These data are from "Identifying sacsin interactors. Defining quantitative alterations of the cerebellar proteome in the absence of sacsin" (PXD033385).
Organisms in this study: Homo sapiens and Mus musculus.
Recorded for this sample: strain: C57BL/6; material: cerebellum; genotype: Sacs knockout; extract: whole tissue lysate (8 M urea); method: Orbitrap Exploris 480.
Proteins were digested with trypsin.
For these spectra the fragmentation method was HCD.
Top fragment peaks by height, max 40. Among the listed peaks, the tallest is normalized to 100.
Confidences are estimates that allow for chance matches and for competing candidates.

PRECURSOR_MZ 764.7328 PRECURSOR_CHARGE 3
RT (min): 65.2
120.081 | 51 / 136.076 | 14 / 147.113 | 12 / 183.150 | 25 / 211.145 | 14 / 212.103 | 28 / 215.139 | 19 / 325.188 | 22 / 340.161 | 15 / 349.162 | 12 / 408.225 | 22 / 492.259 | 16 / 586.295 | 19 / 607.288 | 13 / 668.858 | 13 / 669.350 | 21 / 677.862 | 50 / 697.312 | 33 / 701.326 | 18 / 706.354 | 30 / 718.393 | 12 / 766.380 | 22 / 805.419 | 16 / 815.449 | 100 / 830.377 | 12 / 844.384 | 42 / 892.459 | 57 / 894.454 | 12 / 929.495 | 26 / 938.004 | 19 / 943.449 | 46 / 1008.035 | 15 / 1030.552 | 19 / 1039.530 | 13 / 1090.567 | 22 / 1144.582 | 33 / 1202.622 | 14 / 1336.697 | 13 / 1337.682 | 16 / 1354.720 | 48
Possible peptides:
1. LTGM[Oxidation]AFRVPTPNVSVVDLTCR (favoured, 80%)
2. LTGMAFRVP[Oxidation]TPNVSVVDLTCR (outside chance, 10%)
Fragment annotation (first sequence):
immonium F	120.081
b2	215.139
y4	492.259
y5	607.288
y6	706.354
y7	805.419
b19^2	1008.035
y19^2	1039.530
b10	1090.567
y11	1202.622